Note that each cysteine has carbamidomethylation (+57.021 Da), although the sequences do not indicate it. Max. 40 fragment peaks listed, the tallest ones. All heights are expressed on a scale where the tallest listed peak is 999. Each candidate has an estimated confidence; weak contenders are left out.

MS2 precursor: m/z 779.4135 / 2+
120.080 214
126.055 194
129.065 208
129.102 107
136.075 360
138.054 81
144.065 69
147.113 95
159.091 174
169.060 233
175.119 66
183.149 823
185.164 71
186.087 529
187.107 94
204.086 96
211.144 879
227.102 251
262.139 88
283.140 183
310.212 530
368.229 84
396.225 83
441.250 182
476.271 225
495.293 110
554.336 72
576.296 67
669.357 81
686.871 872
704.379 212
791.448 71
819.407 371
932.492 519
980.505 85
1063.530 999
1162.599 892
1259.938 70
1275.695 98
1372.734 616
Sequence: GQPLVMLDLDTIDK
Match probability: 99%
Chemical formula: C68H116N16O23S; Theoretical neutral mass: 1556.8120 Da; Mass error: +0.3 ppm; Share of listed intensity explained: 80%; Bonds covered: 10 of 13; Stretches of unproven order: G1-Q2, L9-D10, T11-I12
Interpreted peaks: 129.102 y1-18; 147.113 y1; 169.060 b2-17; 183.149 internal PL-28; 186.087 b2; 211.144 internal PL; 262.139 y2; 283.140 b3; 310.212 internal PLV; 368.229 a4; 396.225 b4; 441.250 internal PLVM; 476.271 y4; 495.293 b5; 554.336 internal PLVML; 686.871 y12(2+); 704.379 y6; 819.407 y7; 932.492 y8; 1063.530 y9; 1162.599 y10; 1275.695 y11; 1372.734 y12

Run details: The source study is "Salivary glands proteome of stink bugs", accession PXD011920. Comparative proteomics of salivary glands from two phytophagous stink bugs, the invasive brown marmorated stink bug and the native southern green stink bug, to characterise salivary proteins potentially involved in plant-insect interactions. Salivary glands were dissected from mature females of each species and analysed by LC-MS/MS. Salivary glands of four mature females per species dissected, sonicated in extraction buffer, centrifuged; reduced, alkylated, 2D Clean-Up Kit, in-solution trypsin digestion; nanoLC-ESI Q Exactive Plus, positive mode. The sample: material: salivary glands (mature females); extract: soluble protein, trypsin digest. enzyme=trypsin. Acquisition instrument: Q Exactive Plus.